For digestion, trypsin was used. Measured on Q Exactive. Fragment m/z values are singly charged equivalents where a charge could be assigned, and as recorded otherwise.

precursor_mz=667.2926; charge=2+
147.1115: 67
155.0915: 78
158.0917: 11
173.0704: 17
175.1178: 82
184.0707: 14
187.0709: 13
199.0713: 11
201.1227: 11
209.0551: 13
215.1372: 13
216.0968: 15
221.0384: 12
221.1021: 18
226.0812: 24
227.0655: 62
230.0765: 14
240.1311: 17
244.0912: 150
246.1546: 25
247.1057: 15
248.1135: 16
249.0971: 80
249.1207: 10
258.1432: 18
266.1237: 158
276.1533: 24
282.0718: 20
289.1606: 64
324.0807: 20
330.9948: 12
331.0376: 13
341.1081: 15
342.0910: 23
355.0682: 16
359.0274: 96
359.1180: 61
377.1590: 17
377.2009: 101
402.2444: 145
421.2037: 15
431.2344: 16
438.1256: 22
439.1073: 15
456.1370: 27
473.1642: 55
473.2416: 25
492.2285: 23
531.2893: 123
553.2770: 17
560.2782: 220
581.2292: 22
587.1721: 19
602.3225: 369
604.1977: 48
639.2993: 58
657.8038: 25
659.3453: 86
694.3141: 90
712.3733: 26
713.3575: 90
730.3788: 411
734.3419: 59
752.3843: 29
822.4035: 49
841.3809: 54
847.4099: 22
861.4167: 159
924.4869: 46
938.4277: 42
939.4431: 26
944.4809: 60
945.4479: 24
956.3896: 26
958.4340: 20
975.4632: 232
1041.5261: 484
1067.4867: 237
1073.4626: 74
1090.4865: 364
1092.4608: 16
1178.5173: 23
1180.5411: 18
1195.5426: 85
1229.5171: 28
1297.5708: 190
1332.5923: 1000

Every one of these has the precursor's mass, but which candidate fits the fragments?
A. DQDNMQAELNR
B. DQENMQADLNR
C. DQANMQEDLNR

DQDNMQAELNR, candidate A.

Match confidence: near certain, 99%
Peak identities: y(1)-17 158.09 | y(1) 175.12 | a(2) 216.10 | b(2)-18 226.08 | b(2)-17 227.07 | b(2) 244.09 | y(2) 289.16 | b(3)-18 341.11 | b(3)-17 342.09 | b(3) 359.12 | y(3) 402.24 | b(4)-17 456.14 | b(4) 473.16 | y(4) 531.29 | b(5)-17 587.17 | y(5) 602.32 | b(5) 604.20 | y(6)-18 712.37 | y(6)-17 713.36 | y(6) 730.38 | y(7) 861.42 | y(8)-17 958.43 | y(8) 975.46 | y(9)-17 1073.46 | y(9) 1090.49